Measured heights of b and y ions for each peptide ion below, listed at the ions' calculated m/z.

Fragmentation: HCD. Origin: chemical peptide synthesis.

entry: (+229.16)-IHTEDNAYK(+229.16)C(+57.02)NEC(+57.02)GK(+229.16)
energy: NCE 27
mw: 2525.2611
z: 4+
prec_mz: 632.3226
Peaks
    mz:240.660 ab:5 (b2++)
    mz:291.184 ab:13 (b3++)
    mz:297.168 ab:13 (y3++)
    mz:343.254 ab:5 (b1)
    mz:355.705 ab:26 (b4++)
    mz:361.689 ab:3 (y4++)
    mz:376.276 ab:8 (y1)
    mz:413.219 ab:34 (b5++)
    mz:433.297 ab:55 (y2)
    mz:470.240 ab:63 (b6++)
    mz:480.313 ab:16 (b2)
    mz:498.726 ab:5 (y6++)
    mz:505.759 ab:100 (b7++)
    mz:506.260 ab:55 (y8+++)
    mz:510.949 ab:32 (b9+++)
    mz:529.939 ab:5 (y9+++)
    mz:564.292 ab:16 (b10+++)
    mz:567.953 ab:3 (y10+++)
    mz:581.361 ab:3 (b3)
    mz:587.291 ab:16 (b8++)
    mz:593.328 ab:58 (y3)
    mz:602.307 ab:16 (b11+++)
    mz:645.321 ab:50 (b12+++)
    mz:677.355 ab:58 (y7++)
    mz:682.992 ab:3 (y13+++)
    mz:698.664 ab:11 (b13+++)
    mz:710.403 ab:3 (b4)
    mz:722.370 ab:16 (y4)
    mz:758.886 ab:55 (y8++)
    mz:765.919 ab:18 (b9++)
    mz:794.405 ab:16 (y9++)
    mz:825.430 ab:5 (b5)
    mz:836.413 ab:8 (y5)
    mz:845.935 ab:5 (b10++)
    mz:851.426 ab:16 (y10++)
    mz:902.956 ab:5 (b11++)
    mz:908.940 ab:16 (y11++)
    mz:939.473 ab:3 (b6)
    mz:967.478 ab:5 (b12++)
    mz:973.461 ab:3 (y12++)
    mz:996.444 ab:8 (y6)
    mz:1010.510 ab:5 (b7)
//

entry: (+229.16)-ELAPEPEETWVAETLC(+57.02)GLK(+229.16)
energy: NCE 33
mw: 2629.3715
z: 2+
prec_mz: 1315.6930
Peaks
    mz:359.213 ab:30 (b1)
    mz:376.276 ab:26 (y1)
    mz:472.297 ab:45 (b2)
    mz:489.360 ab:6 (y2)
    mz:543.334 ab:100 (b3)
    mz:546.381 ab:14 (y3)
    mz:706.412 ab:15 (y4)
    mz:769.429 ab:43 (b5)
    mz:819.496 ab:8 (y5)
    mz:920.544 ab:16 (y6)
    mz:931.482 ab:3 (y14++)
    mz:995.525 ab:5 (b7)
    mz:1044.530 ab:3 (y16++)
    mz:1049.586 ab:6 (y7)
    mz:1120.623 ab:20 (y8)
    mz:1219.692 ab:5 (y9)
    mz:1225.615 ab:3 (b9)
    mz:1405.771 ab:4 (y10)
//

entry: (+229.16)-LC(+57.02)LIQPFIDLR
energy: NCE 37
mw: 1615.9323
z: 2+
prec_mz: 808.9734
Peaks
    mz:175.119 ab:17 (y1)
    mz:288.203 ab:100 (y2)
    mz:343.254 ab:14 (b1)
    mz:403.230 ab:3 (y3)
    mz:503.285 ab:18 (b2)
    mz:616.369 ab:24 (b3)
    mz:729.453 ab:24 (b4)
    mz:760.435 ab:9 (y6)
    mz:857.512 ab:30 (b5)
    mz:888.494 ab:4 (y7)
    mz:1001.578 ab:5 (y8)
    mz:1101.633 ab:3 (b7)
    mz:1114.662 ab:4 (y9)
    mz:1274.693 ab:8 (y10)
    mz:1329.744 ab:8 (b9)
    mz:1442.828 ab:1 (b10)
//

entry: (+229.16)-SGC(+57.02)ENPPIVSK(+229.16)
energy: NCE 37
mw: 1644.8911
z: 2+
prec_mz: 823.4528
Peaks
    mz:317.202 ab:13 (b1)
    mz:374.224 ab:7 (b2)
    mz:376.276 ab:35 (y1)
    mz:386.760 ab:3 (y5++)
    mz:435.287 ab:13 (y6++)
    mz:463.308 ab:45 (y2)
    mz:534.254 ab:17 (b3)
    mz:562.376 ab:31 (y3)
    mz:663.297 ab:37 (b4)
    mz:675.460 ab:6 (y4)
    mz:772.513 ab:32 (y5)
    mz:777.340 ab:100 (b5)
    mz:869.566 ab:83 (y6)
    mz:874.393 ab:15 (b6)
    mz:971.445 ab:3 (b7)
    mz:983.609 ab:10 (y7)
    mz:1084.529 ab:14 (b8)
    mz:1112.651 ab:3 (y8)
    mz:1183.598 ab:9 (b9)
    mz:1270.630 ab:4 (b10)
    mz:1329.703 ab:3 (y10)
//

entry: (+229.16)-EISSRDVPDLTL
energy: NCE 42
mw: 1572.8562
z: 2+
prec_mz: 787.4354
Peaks
    mz:132.102 ab:4 (y1)
    mz:233.150 ab:13 (y2)
    mz:359.213 ab:34 (b1)
    mz:459.248 ab:69 (b6++)
    mz:472.297 ab:16 (b2)
    mz:508.275 ab:1 (y9++)
    mz:508.782 ab:7 (b7++)
    mz:557.309 ab:5 (b8++)
    mz:558.313 ab:6 (y5)
    mz:559.329 ab:12 (b3)
    mz:614.822 ab:100 (b9++)
    mz:646.361 ab:8 (b4)
    mz:657.382 ab:3 (y6)
    mz:671.364 ab:5 (b10++)
    mz:721.888 ab:4 (b11++)
    mz:802.462 ab:1 (b5)
    mz:917.489 ab:7 (b6)
    mz:928.510 ab:1 (y8)
    mz:1015.542 ab:1 (y9)
    mz:1016.557 ab:2 (b7)
    mz:1102.574 ab:4 (y10)
    mz:1215.658 ab:6 (y11)
    mz:1228.637 ab:8 (b9)
//

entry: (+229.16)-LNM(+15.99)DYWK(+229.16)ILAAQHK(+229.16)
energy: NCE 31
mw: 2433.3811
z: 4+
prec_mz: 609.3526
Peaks
    mz:257.171 ab:73 (y2++)
    mz:321.200 ab:8 (y3++)
    mz:343.254 ab:8 (b1)
    mz:356.719 ab:19 (y4++)
    mz:376.276 ab:81 (y1)
    mz:392.237 ab:8 (y5++)
    mz:448.779 ab:4 (y6++)
    mz:457.297 ab:8 (b2)
    mz:505.321 ab:4 (y7++)
    mz:513.335 ab:100 (y2)
    mz:572.684 ab:27 (y10+++)
    mz:641.393 ab:23 (y3)
    mz:683.950 ab:12 (y8++)
    mz:687.045 ab:8 (b13+++)
    mz:712.430 ab:27 (y4)
    mz:713.384 ab:73 (b7++)
    mz:719.360 ab:35 (b4)
    mz:769.926 ab:54 (b8++)
    mz:776.990 ab:8 (y9++)
    mz:783.467 ab:38 (y5)
    mz:826.468 ab:27 (b9++)
    mz:861.986 ab:31 (b10++)
    mz:882.423 ab:15 (b5)
    mz:896.552 ab:12 (y6)
    mz:897.505 ab:31 (b11++)
    mz:961.534 ab:31 (b12++)
//

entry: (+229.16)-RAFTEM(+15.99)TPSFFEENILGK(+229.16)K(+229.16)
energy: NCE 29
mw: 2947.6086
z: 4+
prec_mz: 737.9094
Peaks
    mz:376.276 ab:22 (y1)
    mz:395.781 ab:22 (y3++)
    mz:417.737 ab:22 (b5++)
    mz:452.323 ab:33 (y4++)
    mz:491.255 ab:22 (b6++)
    mz:508.865 ab:22 (y5++)
    mz:541.779 ab:22 (b7++)
    mz:565.887 ab:33 (y6++)
    mz:623.029 ab:22 (y12+++)
    mz:630.408 ab:33 (y7++)
    mz:633.821 ab:11 (b9++)
    mz:694.929 ab:44 (y8++)
    mz:707.355 ab:11 (b10++)
    mz:768.464 ab:56 (y9++)
    mz:780.890 ab:11 (b11++)
    mz:790.555 ab:33 (y3)
    mz:841.998 ab:33 (y10++)
    mz:845.411 ab:22 (b12++)
    mz:885.514 ab:22 (y11++)
    mz:903.639 ab:11 (y4)
    mz:934.040 ab:100 (y12++)
    mz:966.954 ab:22 (b14++)
    mz:1023.496 ab:11 (b15++)
//

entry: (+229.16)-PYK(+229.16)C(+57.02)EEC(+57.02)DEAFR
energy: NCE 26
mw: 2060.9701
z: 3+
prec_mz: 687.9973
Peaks
    mz:175.119 ab:25 (y1)
    mz:393.224 ab:19 (y3)
    mz:424.276 ab:8 (b3++)
    mz:490.286 ab:2 (b2)
    mz:504.291 ab:4 (b4++)
    mz:522.267 ab:51 (y4)
    mz:568.812 ab:26 (b5++)
    mz:633.334 ab:21 (b6++)
    mz:713.349 ab:3 (b7++)
    mz:770.862 ab:100 (b8++)
    mz:786.853 ab:4 (y10++)
    mz:797.325 ab:9 (y6)
    mz:835.384 ab:46 (b9++)
    mz:868.385 ab:4 (y11++)
    mz:870.902 ab:35 (b10++)
    mz:926.367 ab:10 (y7)
    mz:944.437 ab:39 (b11++)
    mz:1055.410 ab:4 (y8)
    mz:1215.441 ab:4 (y9)
//